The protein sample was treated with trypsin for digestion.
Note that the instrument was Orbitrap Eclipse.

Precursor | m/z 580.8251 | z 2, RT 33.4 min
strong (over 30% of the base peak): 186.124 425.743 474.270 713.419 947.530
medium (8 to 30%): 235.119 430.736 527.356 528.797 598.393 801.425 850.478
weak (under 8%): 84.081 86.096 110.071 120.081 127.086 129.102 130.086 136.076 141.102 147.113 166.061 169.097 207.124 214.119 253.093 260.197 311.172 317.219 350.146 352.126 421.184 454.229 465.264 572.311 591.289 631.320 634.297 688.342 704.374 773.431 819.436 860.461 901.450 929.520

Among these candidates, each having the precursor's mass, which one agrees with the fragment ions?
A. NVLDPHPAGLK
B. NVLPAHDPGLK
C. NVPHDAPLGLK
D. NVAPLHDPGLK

Candidate C, NVPHDAPLGLK.

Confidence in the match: 99%
Labelled peaks:
y1 +K: 147.11
y2 +L: 260.20
y3 +G: 317.22
y5 +PL: 527.36
y6 +A: 598.39
y7 +D: 713.42
y8 +H: 850.48
y8²⁺: 425.74
y9 +P: 947.53
y9²⁺: 474.27
b2 +NV: 214.12
b3 +P: 311.17
b6 +HDA: 634.30
b9 +PLG: 901.45
y1-H2O: 129.10
y1-NH3: 130.09
y9-H2O: 929.52
y9-H2O²⁺: 465.26
a2: 186.12
precursor-NH3²⁺: 572.31
internal AP-CO: 141.10
internal AP: 169.10
internal PH-CO: 207.12
internal PH: 235.12
internal HD: 253.09
internal PHD: 350.15
internal PHDA: 421.18
internal PHDAPL: 631.32
immonium K-NH3: 84.08
immonium L/I: 86.10
immonium H: 110.07